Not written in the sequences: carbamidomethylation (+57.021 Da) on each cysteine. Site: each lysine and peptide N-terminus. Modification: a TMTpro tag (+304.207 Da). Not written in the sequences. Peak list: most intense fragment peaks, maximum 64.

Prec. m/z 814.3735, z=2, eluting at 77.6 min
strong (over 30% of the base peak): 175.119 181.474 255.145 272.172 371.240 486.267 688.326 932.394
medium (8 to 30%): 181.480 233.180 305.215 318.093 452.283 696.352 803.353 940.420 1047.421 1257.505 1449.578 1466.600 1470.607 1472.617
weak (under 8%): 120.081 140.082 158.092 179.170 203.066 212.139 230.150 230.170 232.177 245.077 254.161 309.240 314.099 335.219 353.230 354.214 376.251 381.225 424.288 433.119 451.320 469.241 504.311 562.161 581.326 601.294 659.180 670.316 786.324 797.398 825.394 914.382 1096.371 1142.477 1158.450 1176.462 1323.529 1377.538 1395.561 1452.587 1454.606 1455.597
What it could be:
#1 FEDEDSDDVPR - 99%
Mods: only the fixed ones
Chemical formula: C62[13C]7H103N15[15N]2O28
Calculated mass: 1626.7334 Da
Error: -0.6 ppm
Cleavages seen: 10 of 10
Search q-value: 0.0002
Order not shown by the fragments: none
Annotation: 175.119 y1, 272.172 y2, 371.240 y3, 486.267 y4, 601.294 y5, 688.326 y6, 803.353 y7, 932.394 y8, 1047.421 y9, 1176.462 y10, 452.283 b1, 581.326 b2, 696.352 b3, 825.394 b4, 940.420 b5, 1142.477 b7, 1257.505 b8, 158.092 y1-NH3, 254.161 y2-H2O, 255.145 y2-NH3, 353.230 y3-H2O, 354.214 y3-NH3, 469.241 y4-NH3, 670.316 y6-H2O, 786.324 y7-NH3, 914.382 y8-H2O, 1158.450 y10-H2O, 424.288 a1, 797.398 a4, 203.066 internal DS, 245.077 internal ED, 318.093 internal DSD, 433.119 internal DSDD, 120.081 imm F, 305.215 intact tag

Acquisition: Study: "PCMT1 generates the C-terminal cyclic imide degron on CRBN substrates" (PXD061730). Species listed for the study: Homo sapiens and Mus musculus. Sample details: run type: fraction series; material: hippocampus; tmt channels: wild type and Crbn knockout mice (4 each); fraction: 10. The enzyme used for digestion was trypsin. Mass spectrometer Orbitrap Eclipse, fragmentation HCD.